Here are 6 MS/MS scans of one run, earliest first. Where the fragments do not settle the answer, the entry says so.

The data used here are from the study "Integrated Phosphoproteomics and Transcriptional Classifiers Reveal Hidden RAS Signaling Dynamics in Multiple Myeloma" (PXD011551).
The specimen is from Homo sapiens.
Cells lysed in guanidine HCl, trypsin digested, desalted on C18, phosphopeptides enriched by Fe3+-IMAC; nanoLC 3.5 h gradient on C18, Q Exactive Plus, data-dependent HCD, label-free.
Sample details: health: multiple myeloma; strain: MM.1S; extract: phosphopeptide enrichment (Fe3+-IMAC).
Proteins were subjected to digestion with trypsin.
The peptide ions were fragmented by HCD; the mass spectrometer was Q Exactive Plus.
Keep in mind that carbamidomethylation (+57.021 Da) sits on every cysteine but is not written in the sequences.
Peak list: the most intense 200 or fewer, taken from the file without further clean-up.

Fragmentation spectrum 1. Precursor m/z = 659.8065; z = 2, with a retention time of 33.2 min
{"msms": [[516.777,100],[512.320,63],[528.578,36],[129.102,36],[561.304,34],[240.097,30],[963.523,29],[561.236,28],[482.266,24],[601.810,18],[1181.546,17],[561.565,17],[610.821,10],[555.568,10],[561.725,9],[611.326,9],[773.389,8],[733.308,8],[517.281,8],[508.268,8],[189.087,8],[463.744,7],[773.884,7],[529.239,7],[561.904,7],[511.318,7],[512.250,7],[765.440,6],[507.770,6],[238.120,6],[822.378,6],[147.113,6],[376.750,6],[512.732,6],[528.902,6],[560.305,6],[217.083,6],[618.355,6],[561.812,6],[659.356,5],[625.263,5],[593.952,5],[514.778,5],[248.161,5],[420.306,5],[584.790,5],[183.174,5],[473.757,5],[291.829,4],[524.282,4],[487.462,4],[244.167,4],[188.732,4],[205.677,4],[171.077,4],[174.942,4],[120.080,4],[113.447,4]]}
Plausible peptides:
#1 STS(+79.97)PTFNKQTK | 0.98
Marked peaks:
y9-H3PO4++	516.777
y1-H2O	129.102
y8	963.523
y8++	482.266
precursor-H3PO4++	610.821
precursor-H3PO4++ isotope	611.326
y9-H3PO4++ isotope	517.281
b2	189.087
y6	765.440
y1	147.113
y5	618.355
y2	248.161
y8-NH3++	473.757
b2-H2O	171.077
Imm-F	120.080

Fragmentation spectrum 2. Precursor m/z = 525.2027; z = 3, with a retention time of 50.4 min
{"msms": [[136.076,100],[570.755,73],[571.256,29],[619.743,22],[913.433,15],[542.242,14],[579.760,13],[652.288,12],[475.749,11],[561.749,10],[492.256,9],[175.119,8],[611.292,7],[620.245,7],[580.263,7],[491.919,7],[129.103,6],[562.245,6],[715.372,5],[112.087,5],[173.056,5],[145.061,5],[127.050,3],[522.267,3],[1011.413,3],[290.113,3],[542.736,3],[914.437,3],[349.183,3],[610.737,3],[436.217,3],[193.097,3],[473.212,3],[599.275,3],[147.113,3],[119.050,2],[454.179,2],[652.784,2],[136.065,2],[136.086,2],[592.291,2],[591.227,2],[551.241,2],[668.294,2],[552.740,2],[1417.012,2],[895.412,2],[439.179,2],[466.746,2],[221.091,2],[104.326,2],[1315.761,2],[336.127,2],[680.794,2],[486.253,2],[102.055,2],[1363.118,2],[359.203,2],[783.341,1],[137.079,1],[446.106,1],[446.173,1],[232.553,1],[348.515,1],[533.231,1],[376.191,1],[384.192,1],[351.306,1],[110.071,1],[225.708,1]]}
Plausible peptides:
#1 DGYGGSRDS(+79.97)YSSSR | 0.75
#2 DGYGGS(+79.97)RDSYSSSR | 0.25
Marked peaks (first sequence):
Imm-Y	136.076
y11-H3PO4++	570.755
y11-H3PO4++ isotope	571.256
y11++	619.743
y10-H3PO4++	542.242
y12-H3PO4++	652.288
y1	175.119
y11++ isotope	620.245
Imm-R-NH3	112.087
b2	173.056
a2	145.061
y3	349.183
y11-H2O++	610.737
y4	436.217
int(GY-CO)	193.097
y5	599.275
y12-H3PO4++ isotope	652.784
y10++	591.227
y6-H3PO4	668.294
b9-H3PO4++	439.179
int(GY)	221.091
y13-H3PO4++	680.794
Imm-Y isotope	137.079

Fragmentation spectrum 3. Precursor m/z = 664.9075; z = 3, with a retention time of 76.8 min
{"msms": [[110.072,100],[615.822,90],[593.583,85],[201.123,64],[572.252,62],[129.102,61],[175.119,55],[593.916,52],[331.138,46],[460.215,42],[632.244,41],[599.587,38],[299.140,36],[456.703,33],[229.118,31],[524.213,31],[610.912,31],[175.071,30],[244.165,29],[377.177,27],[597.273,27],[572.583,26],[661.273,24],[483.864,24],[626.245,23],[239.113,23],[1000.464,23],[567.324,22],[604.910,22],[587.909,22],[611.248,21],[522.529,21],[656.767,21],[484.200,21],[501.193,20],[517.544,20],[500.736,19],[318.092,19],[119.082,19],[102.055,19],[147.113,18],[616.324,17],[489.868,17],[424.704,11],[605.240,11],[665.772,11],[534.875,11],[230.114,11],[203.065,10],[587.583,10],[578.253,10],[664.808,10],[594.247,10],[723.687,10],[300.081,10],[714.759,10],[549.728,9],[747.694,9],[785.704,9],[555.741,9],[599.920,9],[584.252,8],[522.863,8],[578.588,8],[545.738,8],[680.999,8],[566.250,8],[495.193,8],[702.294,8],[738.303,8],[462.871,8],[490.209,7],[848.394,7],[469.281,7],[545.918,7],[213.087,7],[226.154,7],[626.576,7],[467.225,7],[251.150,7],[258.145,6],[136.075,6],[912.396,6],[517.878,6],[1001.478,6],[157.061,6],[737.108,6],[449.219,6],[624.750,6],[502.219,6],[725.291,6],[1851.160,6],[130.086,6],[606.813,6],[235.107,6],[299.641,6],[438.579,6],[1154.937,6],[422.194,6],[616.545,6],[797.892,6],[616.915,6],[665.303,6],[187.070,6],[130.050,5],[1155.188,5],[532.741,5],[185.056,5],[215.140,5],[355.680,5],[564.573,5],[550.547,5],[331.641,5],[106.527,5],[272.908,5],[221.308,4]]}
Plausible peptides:
#1 DLTHSDSES(+79.97)S(+79.97)LHM(+15.99)SDR | 0.50
#2 DLTHSDS(+79.97)ESS(+79.97)LHM(+15.99)SDR | 0.15
#3 DLTHS(+79.97)DSESS(+79.97)LHM(+15.99)SDR | 0.15
Marked peaks (first sequence):
Imm-H	110.072
a2	201.123
y1	175.119
y5++	331.138
y4-CH4SO	460.215
precursor-H3PO4+++	632.244
y5-CH4SO++	299.140
b2	229.118
y4	524.213
y3	377.177
y5-CH4SO	597.273
y5	661.273
Imm-E	102.055
y12-H3PO4++	714.759
b7-H2O	738.303
b4	467.225
y5-CH4SO++ isotope	299.641
y7-H3PO4++	422.194
y5++ isotope	331.641

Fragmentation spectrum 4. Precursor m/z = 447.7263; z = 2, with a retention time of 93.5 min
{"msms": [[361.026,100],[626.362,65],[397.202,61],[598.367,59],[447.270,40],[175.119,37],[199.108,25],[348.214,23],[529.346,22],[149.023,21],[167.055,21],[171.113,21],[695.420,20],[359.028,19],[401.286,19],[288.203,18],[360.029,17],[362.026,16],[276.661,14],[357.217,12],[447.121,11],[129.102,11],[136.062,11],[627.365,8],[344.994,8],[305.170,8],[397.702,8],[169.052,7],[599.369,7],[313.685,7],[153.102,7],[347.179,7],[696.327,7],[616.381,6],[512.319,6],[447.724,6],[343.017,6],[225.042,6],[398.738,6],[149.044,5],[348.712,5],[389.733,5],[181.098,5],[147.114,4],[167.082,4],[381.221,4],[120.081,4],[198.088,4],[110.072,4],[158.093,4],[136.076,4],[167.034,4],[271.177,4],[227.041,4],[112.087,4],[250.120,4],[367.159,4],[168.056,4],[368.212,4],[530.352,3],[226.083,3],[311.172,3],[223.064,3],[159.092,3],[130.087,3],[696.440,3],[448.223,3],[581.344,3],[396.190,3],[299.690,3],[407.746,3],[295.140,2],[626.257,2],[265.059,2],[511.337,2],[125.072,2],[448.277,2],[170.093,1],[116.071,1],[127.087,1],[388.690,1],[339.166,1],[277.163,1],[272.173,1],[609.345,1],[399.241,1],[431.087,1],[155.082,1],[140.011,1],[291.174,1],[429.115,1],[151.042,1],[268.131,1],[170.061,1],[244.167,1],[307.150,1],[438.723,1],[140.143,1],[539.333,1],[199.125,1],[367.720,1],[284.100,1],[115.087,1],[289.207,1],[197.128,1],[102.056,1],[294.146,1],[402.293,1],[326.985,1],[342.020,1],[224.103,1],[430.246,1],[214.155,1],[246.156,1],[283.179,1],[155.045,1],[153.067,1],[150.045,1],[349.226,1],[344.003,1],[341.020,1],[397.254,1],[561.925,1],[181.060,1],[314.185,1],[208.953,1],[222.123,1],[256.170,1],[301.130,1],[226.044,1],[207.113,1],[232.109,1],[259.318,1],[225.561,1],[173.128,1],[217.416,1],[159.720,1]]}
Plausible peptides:
#1 TPS(+79.97)QIIR | 0.99
Marked peaks:
y6++	397.202
y5-H3PO4	598.367
y1	175.119
b2	199.108
y6-H3PO4++	348.214
y4	529.346
a2	171.113
y6-H3PO4	695.420
y3	401.286
y2	288.203
y6++ isotope	397.702
y5-H3PO4 isotope	599.369
y4-NH3	512.319
precursor++	447.724
precursor-H3PO4++	398.738
y6-H3PO4++ isotope	348.712
b2-H2O	181.098
y1-NH3	158.093
y2-NH3	271.177
Imm-R-NH3	112.087
y4 isotope	530.352
precursor++ isotope	448.223
b4-H3PO4	396.190
y5-H3PO4++	299.690
int(PS(+79.97))	265.059
y4-H2O	511.337
y6-NH3++	388.690
precursor-H3PO4++ isotope	399.241
b3-H3PO4	268.131
precursor-H2O++	438.723
y2 isotope	289.207
y3 isotope	402.293

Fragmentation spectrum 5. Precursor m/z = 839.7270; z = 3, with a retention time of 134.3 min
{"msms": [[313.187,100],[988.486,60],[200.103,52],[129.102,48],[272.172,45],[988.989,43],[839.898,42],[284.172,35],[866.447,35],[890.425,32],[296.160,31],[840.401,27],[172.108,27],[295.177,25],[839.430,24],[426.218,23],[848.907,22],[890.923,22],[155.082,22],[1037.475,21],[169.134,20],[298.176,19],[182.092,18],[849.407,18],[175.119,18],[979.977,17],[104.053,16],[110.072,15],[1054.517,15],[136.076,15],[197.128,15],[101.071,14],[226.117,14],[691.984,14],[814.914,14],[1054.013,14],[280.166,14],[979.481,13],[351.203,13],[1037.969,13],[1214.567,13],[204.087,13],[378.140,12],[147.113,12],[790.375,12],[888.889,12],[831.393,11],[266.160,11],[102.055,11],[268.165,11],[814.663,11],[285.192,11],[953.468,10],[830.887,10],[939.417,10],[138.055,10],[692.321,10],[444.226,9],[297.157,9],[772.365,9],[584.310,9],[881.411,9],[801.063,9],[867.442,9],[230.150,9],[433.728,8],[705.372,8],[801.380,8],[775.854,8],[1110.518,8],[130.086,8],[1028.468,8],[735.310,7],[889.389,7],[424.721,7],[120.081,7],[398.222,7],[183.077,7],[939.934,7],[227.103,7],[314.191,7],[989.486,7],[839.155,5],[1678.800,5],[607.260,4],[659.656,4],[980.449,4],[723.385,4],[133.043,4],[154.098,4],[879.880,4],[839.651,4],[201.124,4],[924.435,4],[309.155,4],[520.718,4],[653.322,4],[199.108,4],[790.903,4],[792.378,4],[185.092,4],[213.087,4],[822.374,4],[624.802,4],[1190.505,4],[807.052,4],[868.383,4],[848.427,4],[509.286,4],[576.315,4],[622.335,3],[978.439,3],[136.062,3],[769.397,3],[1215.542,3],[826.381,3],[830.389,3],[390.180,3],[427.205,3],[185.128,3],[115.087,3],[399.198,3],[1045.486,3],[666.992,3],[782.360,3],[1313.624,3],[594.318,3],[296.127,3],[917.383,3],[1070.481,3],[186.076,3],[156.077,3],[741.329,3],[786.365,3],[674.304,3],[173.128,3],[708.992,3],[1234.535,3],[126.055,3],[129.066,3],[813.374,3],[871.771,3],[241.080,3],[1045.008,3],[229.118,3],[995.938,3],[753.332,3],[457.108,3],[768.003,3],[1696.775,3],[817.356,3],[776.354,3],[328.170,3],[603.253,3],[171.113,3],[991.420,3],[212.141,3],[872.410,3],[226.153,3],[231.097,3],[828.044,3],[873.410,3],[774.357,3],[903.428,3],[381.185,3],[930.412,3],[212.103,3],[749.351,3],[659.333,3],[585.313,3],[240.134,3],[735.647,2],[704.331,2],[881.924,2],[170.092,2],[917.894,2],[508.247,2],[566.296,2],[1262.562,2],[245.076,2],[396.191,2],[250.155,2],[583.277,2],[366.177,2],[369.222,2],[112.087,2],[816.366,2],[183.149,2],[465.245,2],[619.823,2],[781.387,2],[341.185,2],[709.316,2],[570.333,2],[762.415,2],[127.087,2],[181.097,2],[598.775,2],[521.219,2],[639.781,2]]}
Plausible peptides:
#1 QALMPVT(+79.97)PQASVCTSPGQGKDHK | 0.90
#2 QALMPVTPQAS(+79.97)VCTSPGQGKDHK | 0.05
Marked peaks (first sequence):
b3	313.187
y19-H3PO4++	988.486
b2	200.103
y1-H2O	129.102
y19-H3PO4++ isotope	988.989
y2	284.172
y8	866.447
y17-H3PO4++	890.425
b3-NH3	296.160
a2	172.108
b3-H2O	295.177
b4-H2O	426.218
y16++	848.907
y17-H3PO4++ isotope	890.923
int(PG)	155.082
y19++	1037.475
int(PV-CO)	169.134
b2-H2O	182.092
y16++ isotope	849.407
Imm-M	104.053
Imm-H	110.072
y20-H3PO4++ isotope	1054.517
int(PV)	197.128
a1	101.071
int(PQ)	226.117
y20-H3PO4++	1054.013
y19++ isotope	1037.969
y11	1214.567
int(PVT(+79.97))	378.140
y1	147.113
y2-H2O	266.160
a3	285.192
y17++	939.417
b4	444.226
int(PQA)	297.157
y5	584.310
y8++	433.728
y1-NH3	130.086
b9-H2O	1028.468
y8-H2O++	424.721
b2-NH3	183.077
b3 isotope	314.191
y19-H3PO4++ 2nd isotope	989.486
y16-H2O	1678.800
b7-H3PO4	723.385
Imm-C(cam)	133.043
int(SP)	185.092
y4-H2O	509.286
b6-H2O	622.335
y7	769.397
b4-NH3	427.205
int(AL)	185.128
y3	399.198
y12	1313.624
int(MPV)	328.170
int(PVT(+79.97)PQ)	603.253
y3-H2O	381.185
y17-H2O++	930.412
y5 isotope	585.313
int(PG-CO)	127.087
y11-H2O++	598.775

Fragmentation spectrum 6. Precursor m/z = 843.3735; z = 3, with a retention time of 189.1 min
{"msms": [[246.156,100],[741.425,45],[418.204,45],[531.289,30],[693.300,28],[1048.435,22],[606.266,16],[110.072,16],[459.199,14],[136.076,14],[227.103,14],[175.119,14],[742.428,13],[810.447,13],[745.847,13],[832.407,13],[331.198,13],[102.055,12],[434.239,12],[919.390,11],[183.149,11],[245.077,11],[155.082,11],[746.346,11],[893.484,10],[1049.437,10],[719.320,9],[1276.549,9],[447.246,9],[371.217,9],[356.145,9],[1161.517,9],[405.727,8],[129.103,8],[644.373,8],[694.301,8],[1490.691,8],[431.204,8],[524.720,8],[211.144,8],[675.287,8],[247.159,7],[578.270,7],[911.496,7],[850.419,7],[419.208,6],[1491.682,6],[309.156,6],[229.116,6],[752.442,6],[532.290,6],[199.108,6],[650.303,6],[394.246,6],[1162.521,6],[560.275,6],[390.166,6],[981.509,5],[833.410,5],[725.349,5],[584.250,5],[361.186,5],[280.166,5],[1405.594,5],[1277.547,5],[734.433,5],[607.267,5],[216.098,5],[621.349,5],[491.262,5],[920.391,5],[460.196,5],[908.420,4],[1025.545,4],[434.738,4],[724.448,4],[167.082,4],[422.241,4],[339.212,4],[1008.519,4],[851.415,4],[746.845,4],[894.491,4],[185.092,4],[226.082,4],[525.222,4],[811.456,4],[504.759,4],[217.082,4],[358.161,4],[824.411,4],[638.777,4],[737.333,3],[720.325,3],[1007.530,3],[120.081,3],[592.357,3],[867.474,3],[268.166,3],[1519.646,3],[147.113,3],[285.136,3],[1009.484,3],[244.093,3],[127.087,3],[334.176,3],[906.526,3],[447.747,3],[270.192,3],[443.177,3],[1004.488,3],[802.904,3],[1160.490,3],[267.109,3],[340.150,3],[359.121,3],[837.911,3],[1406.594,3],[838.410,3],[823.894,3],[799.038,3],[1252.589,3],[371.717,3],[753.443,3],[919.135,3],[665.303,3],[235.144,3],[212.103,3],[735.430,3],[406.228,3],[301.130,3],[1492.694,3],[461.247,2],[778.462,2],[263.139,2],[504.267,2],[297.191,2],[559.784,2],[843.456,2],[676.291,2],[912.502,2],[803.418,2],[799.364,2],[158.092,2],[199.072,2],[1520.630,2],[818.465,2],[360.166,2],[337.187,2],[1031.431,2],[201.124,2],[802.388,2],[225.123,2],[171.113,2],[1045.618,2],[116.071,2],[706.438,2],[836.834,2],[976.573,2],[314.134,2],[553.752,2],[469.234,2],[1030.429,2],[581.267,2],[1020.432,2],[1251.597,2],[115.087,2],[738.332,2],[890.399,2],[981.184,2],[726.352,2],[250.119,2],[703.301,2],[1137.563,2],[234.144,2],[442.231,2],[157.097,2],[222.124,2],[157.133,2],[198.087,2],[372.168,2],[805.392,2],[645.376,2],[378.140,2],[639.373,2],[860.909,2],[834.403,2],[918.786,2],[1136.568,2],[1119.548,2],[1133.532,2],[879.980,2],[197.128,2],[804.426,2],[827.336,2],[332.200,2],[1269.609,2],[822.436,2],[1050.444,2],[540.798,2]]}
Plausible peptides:
#1 ASYHFSPEELDENTS(+79.97)PLLGDAR | 0.99
Marked peaks:
y2	246.156
y7	741.425
y4	418.204
y5	531.289
b6	693.300
b9	1048.435
b5	606.266
Imm-H	110.072
b4	459.199
Imm-Y	136.076
int(PE)	227.103
y1	175.119
y7 isotope	742.428
y8-H3PO4	810.447
Imm-E	102.055
b8	919.390
int(PL-CO)	183.149
int(DE)	245.077
b9 isotope	1049.437
b11	1276.549
y7++	371.217
int(PEE)	356.145
b10	1161.517
y8-H3PO4++	405.727
y6	644.373
b6 isotope	694.301
a4	431.204
b9++	524.720
int(PL)	211.144
b6-H2O	675.287
y2 isotope	247.159
a5	578.270
y9-H3PO4	911.496
y4 isotope	419.208
y5 isotope	532.290
int(PE-CO)	199.108
b10 isotope	1162.521
y3	361.186
b12	1405.594
b11 isotope	1277.547
b5 isotope	607.267
int(NT)	216.098
b8 isotope	920.391
b8++	460.196
y8	908.420
y10-H3PO4	1025.545
int(SP-H2O)	167.082
int(SP)	185.092
int(EN-H2O)	226.082
b9++ isotope	525.222
y8-H3PO4 isotope	811.456
int(DE-CO)	217.082
int(ELD)	358.161
b11++	638.777
Imm-F	120.081
b13	1519.646
int(HF)	285.136
int(EN)	244.093
int(SPEE)	443.177
int(ELD-H2O)	340.150
int(DEN)	359.121
b12 isotope	1406.594
y7++ isotope	371.717
a6	665.303
y8-H3PO4++ isotope	406.228
int(YH)	301.130
b6-H2O isotope	676.291
y9-H3PO4 isotope	912.502
y1-NH3	158.092
b9-H2O isotope	1031.431
int(LG)	171.113
int(SPE)	314.134
y10-NH3++	553.752
b9-H2O	1030.429
b10++	581.267
b12++	703.301
int(SP-CO)	157.097
int(NT-H2O)	198.087
int(HFS)	372.168
y6 isotope	645.376
int(S(+79.97)PL)	378.140
a10	1133.532
y12-H3PO4	1269.609
b9 2nd isotope	1050.444